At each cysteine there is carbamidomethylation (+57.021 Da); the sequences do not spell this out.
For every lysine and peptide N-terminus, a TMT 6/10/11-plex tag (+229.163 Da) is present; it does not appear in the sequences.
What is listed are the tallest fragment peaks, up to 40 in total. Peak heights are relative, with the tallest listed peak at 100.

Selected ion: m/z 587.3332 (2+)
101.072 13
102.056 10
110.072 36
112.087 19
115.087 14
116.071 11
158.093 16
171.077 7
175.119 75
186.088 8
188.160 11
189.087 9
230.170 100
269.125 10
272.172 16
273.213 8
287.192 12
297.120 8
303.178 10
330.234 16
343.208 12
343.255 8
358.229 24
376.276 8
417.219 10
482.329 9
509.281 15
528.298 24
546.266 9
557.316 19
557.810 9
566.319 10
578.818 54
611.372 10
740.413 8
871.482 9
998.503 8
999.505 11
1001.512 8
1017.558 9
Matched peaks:
175.119  y1 +R
303.178  y2 +Q
417.219  y3 +N
546.266  y4 +E
343.255  b1 +L
871.482  b5
158.093  y1-17
482.329  b2-17
611.372  b3-17
740.413  b4-17
578.818  precursor-17^2+
101.072  imm. Q
102.056  imm. E
112.087  imm. R-17
230.170  whole tag
Leading candidate: LREENQR
Chance of being right: 98%
Alternatives: nothing close
Molecular formula: C45[13C]4H85N16[15N]O16
Calculated monoisotopic mass: 1172.6465 Da
Precursor mass error: +4.6 ppm
Explained intensity: 53%
Backbone bonds with an ion: 5 of 6
Protein: Rab-interacting lysosomal protein (Rilp, Q5ND29)
Species: Mus musculus
Precursor neutral mass: 1172.652 Da
Order not shown by the fragments: R2-E3

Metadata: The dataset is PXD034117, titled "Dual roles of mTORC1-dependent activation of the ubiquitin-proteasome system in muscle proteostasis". The sample was sourced from Mus musculus. Digestion was done with trypsin. Mass spectrometer used: Q Exactive HF.